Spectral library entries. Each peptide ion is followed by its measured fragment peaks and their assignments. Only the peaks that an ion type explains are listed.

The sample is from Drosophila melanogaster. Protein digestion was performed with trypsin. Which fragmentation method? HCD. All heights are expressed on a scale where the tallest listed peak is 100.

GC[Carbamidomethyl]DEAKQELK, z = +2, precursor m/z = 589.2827
960.504: 67 y(8)
716.436: 43 y(6)
517.302: 39 y(4)
260.198: 48 y(2)
218.060: 38 b(2)
190.065: 28 a(2)
147.114: 73 y(1)
129.103: 100 y(1)-H2O
Confidence: secure

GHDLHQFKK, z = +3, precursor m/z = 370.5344
560.261: 6 b(5)
533.307: 6 y(4)-NH3
532.325: 5 y(4)-H2O
532.267: 4 a(5)
423.200: 6 b(4)
422.278: 4 y(3)
366.178: 7 internal-HDL
310.116: 15 b(3)
275.209: 4 y(2)
195.088: 22 b(2)
167.093: 11 a(2)
147.113: 32 y(1)
130.087: 23 y(1)-NH3
129.103: 100 y(1)-H2O
120.081: 10 immonium F
110.072: 51 immonium H
101.072: 7 immonium Q
Confidence: secure

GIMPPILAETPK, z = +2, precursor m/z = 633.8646
1096.611: 10 y(10)
965.573: 100 y(9)
868.521: 73 y(8)
771.464: 15 y(7)
658.381: 24 y(6)
621.364: 12 internal-PPILAE
545.295: 11 y(5)
492.321: 8 internal-PPILA
483.289: 78 y(9)++
434.762: 16 y(8)++
345.216: 11 y(3)
324.230: 8 internal-PIL
284.145: 7 b(3)-H2O
244.167: 37 y(2)
226.156: 8 y(2)-H2O
211.145: 11 internal-PI
185.130: 8 internal-LA
183.150: 15 internal-PI-CO
171.114: 34 b(2)
147.114: 22 y(1)
143.119: 42 a(2)
130.087: 11 y(1)-NH3
129.103: 34 y(1)-H2O
104.054: 81 immonium M
Confidence: secure

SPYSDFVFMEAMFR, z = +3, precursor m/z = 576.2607
943.421: 4 b(8)
931.424: 20 y(7)
796.354: 19 b(7)
784.352: 35 y(6)
778.344: 5 b(7)-H2O
697.284: 15 b(6)
679.273: 8 b(6)-H2O
669.290: 7 a(6)
653.311: 56 y(5)
635.298: 6 y(5)-H2O
610.254: 4 internal-PYSDF
550.218: 5 b(5)
524.267: 47 y(4)
463.183: 11 internal-PYSD
453.229: 14 y(3)
348.157: 8 b(3)
332.129: 6 internal-MEA
330.146: 7 b(3)-H2O
322.189: 7 y(2)
305.162: 8 y(2)-NH3
261.091: 6 internal-ME
233.097: 6 internal-ME-CO
175.120: 19 y(1)
158.093: 4 y(1)-NH3
136.076: 10 immonium Y
120.082: 100 immonium F
104.054: 23 immonium M
102.056: 4 immonium E
Confidence: secure

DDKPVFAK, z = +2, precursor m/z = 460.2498
773.387: 2 b(7)
702.348: 5 b(6)
689.438: 7 y(6)
561.342: 71 y(5)
555.279: 5 b(5)
464.289: 5 y(4)
451.736: 2 precursor-NH3++
415.236: 10 internal-PVFA
402.736: 5 y(7)++
365.220: 19 y(3)
359.157: 2 b(3)
345.222: 6 y(6)++
344.198: 13 internal-PVF
341.147: 4 b(3)-H2O
336.709: 4 y(6)-NH3++
244.130: 5 internal-DK
231.062: 3 b(2)
218.151: 13 y(2)
203.067: 4 a(2)
201.124: 2 y(2)-NH3
200.140: 3 y(2)-H2O
197.129: 12 internal-PV
169.134: 6 internal-PV-CO
147.113: 33 y(1)
130.087: 20 y(1)-NH3
129.103: 100 y(1)-H2O
120.081: 8 immonium F
Confidence: secure

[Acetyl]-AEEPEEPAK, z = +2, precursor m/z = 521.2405
799.385: 12 y(7)
781.378: 10 y(7)-H2O
670.343: 100 y(6)
444.246: 10 y(4)
426.236: 13 y(4)-H2O
356.148: 8 internal-EEP
335.674: 6 y(6)++
315.204: 55 y(3)
243.098: 30 b(2)
218.150: 17 y(2)
200.140: 9 y(2)-H2O
147.113: 38 y(1)
130.087: 17 y(1)-NH3
129.103: 93 y(1)-H2O
114.056: 38 b(1)
102.056: 48 immonium E
Confidence: secure